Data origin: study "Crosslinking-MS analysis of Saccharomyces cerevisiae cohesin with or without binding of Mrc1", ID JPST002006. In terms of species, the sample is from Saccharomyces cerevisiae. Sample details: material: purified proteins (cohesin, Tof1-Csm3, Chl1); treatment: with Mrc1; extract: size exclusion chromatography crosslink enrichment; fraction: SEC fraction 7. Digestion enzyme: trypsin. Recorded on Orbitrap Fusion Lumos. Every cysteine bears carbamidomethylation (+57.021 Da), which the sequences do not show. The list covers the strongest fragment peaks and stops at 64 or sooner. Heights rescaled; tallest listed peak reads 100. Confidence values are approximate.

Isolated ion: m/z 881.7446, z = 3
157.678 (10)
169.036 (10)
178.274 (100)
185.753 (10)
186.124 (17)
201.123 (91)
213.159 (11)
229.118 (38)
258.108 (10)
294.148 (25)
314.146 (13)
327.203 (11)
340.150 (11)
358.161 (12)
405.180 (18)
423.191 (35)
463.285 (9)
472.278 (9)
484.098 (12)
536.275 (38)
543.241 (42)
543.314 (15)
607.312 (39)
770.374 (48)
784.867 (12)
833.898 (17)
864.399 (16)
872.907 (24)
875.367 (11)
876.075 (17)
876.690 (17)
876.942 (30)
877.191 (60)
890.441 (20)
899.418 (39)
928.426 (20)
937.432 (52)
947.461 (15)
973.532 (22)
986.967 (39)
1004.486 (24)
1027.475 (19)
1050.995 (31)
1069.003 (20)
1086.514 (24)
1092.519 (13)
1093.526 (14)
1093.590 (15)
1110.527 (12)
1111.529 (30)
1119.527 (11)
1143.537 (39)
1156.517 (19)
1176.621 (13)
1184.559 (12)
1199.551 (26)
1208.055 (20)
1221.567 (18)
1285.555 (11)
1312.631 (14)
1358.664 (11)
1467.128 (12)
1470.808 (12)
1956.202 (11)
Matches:
  DLENAQVEMKSLEEQEYAIEM[Oxidation]K (confidence 0.99)
Formula: C111H179N27O43S2
Calculated mass: 2642.2091 Da
Bonds covered: 16 of 21
Protein's organism: Saccharomyces cerevisiae
Neutral mass: 2642.212 Da
Stretches of unproven order: D1-L2, M9-L12, M21-K22
Peak identities:
157.678 (10) "?"
169.036 (10) "?"
178.274 (100) "?"
185.753 (10) "?"
186.124 (17) "?"
201.123 (91) "a2"
213.159 (11) "?"
229.118 (38) "b2"
258.108 (10) "int. EQ"
294.148 (25) "y2"
314.146 (13) "int. NAQ"
327.203 (11) "?"
340.150 (11) "b3-H2O"
358.161 (12) "b3"
405.180 (18) "y3-H2O"
423.191 (35) "y3"
463.285 (9) "?"
472.278 (9) "y4-CH4SO"
484.098 (12) "?"
536.275 (38) "y4"
543.241 (42) "b5"
543.314 (15) "y5-CH4SO"
607.312 (39) "y5"
770.374 (48) "b7"
784.867 (12) "?"
833.898 (17) "?"
864.399 (16) "b15-NH3^2"
872.907 (24) "b15^2"
875.367 (11) "?"
876.075 (17) "prec-NH3^3"
876.690 (17) "?"
876.942 (30) "?"
877.191 (60) "?"
890.441 (20) "?"
899.418 (39) "b8"
928.426 (20) "b16-H2O^2"
937.432 (52) "b16^2"
947.461 (15) "?"
973.532 (22) "?"
986.967 (39) "y16^2"
1004.486 (24) "?"
1027.475 (19) "y8"
1050.995 (31) "y17^2"
1069.003 (20) "?"
1086.514 (24) "y18^2"
1092.519 (13) "y9-CH4SO"
1093.526 (14) "y9-CH4SO iso1"
1093.590 (15) "?"
1110.527 (12) "?"
1111.529 (30) "?"
1119.527 (11) "?"
1143.537 (39) "y19^2"
1156.517 (19) "y9"
1176.621 (13) "?"
1184.559 (12) "?"
1199.551 (26) "y20-NH3^2"
1208.055 (20) "y20^2"
1221.567 (18) "y10-CH4SO"
1285.555 (11) "y10"
1312.631 (14) "?"
1358.664 (11) "b12"
1467.128 (12) "?"
1470.808 (12) "?"
1956.202 (11) "?"